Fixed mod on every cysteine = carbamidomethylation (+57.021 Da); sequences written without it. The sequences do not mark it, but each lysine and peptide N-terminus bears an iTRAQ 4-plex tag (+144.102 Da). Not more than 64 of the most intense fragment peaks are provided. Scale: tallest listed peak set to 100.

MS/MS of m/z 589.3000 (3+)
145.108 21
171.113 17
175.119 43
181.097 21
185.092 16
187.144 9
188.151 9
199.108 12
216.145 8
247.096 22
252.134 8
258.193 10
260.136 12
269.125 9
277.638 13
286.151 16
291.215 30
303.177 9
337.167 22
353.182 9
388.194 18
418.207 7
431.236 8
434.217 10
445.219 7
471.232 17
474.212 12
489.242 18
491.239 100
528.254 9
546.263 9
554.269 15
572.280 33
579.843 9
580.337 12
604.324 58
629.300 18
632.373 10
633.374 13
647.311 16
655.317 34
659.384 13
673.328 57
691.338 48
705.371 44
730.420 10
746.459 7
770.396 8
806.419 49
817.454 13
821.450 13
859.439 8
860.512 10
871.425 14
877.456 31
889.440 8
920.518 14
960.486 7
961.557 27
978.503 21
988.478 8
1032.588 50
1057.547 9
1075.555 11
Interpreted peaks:
175.12  y1
303.18  y2
434.22  y3
491.24  y4
604.32  y5
705.37  y6
806.42  y7
877.46  y8
978.50  y9
1075.56  y10
260.14  b1
388.19  b2
489.24  b3
691.34  b5
889.44  b7
286.15  y2-NH3
474.21  y4-NH3
859.44  y8-H2O
1057.55  y10-H2O
471.23  b3-H2O
572.28  b4-H2O
673.33  b5-H2O
871.43  b7-H2O
171.11  internal IG
181.10  internal TP-H2O
199.11  internal TP
145.11  cleaved tag
Suggested sequence: DQTTTPTATTIGMQR
Assignment confidence: high
PTMs: only the fixed ones | Molecular formula: C69[13C]3H124N21[15N]O27S | Calculated monoisotopic mass: 1764.8798 Da | Precursor mass error: -0.9 ppm | Share of listed intensity explained: 58% | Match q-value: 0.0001 | Termini: one end was not made by the enzyme

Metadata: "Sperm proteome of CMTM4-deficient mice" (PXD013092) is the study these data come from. Sample organism: Mus musculus. Recorded for this sample: material: sperm; itraq mix: Cmtm4 knockout and wild type. Proteolysis was carried out with trypsin. The data come from Q Exactive.